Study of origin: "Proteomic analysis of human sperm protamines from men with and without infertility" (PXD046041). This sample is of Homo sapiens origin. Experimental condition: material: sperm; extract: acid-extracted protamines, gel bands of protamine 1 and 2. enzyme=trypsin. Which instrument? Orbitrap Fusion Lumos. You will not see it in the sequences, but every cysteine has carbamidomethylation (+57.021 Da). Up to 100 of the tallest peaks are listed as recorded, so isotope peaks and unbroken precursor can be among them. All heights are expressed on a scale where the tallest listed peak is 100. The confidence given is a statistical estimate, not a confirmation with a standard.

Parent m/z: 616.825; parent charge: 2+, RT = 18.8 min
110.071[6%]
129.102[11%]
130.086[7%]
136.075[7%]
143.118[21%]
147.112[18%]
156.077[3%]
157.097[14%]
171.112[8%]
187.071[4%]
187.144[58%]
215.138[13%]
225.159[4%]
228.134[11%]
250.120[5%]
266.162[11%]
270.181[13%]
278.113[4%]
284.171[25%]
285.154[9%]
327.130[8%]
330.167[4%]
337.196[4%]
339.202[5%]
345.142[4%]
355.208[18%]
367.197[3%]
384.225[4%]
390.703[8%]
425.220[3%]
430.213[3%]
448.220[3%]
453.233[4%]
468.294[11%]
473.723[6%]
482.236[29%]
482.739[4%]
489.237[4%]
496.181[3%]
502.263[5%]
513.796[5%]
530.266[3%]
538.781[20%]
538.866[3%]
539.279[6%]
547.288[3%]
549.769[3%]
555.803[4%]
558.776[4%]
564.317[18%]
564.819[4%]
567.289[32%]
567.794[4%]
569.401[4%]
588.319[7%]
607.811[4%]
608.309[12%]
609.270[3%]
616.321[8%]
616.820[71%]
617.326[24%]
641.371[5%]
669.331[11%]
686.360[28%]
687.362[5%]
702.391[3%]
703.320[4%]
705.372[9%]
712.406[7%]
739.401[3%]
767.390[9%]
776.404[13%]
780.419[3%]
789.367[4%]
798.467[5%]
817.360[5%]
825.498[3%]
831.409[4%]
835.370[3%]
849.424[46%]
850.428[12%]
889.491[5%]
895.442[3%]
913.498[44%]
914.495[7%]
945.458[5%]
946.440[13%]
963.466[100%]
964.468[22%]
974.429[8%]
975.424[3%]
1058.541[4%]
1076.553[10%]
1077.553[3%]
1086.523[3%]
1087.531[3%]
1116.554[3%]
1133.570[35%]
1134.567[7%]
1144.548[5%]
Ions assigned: y1 +K (147.112), y2 +H (284.171), y3 +A (355.208), y4 +L (468.294), y5 +W[Dioxidation] (686.360), y6 +Y (849.424), y6(2+) (425.220), y7 +N (963.466), y7(2+) (482.236), y8 +I (1076.553), y8(2+) (538.781), y9 +G (1133.570), y9(2+) (567.289), b2 +VG (157.097), b3 +I (270.181), b4 +N (384.225), b5 +Y (547.288), y1-NH3 (130.086), y2-H2O (266.162), y3-H2O (337.196), y5-NH3 (669.331), y7-NH3 (946.440), y7-NH3(2+) (473.723), y9-NH3 (1116.554), y9-NH3(2+) (558.776), b4-NH3 (367.197), b5-NH3 (530.266), a2 (129.102), precursor-NH3(2+) (608.309), precursor(2+) (616.820), internal-GI-CO (143.118), internal-GI (171.112), internal-IN (228.134), internal-NY-CO (250.120), internal-NY (278.113), internal-GIN (285.154), internal-GINY (448.220), internal-NYW[Dioxidation] (496.181), internal-INYW[Dioxidation] (609.270), imm. H (110.071), imm. Y (136.075), y7(2+)+i (482.739), y8(2+)+i (539.279), y9(2+)+i (567.794), precursor(2+)+i (617.326), y5+i (687.362), y6+i (850.428), y7+i (964.468), y8+i (1077.553), y9+i (1134.567)
ID: VGINYW[Dioxidation]LAHK
Match probability: 0.90
Organism: Bos taurus
Precursor neutral mass: 1231.635 Da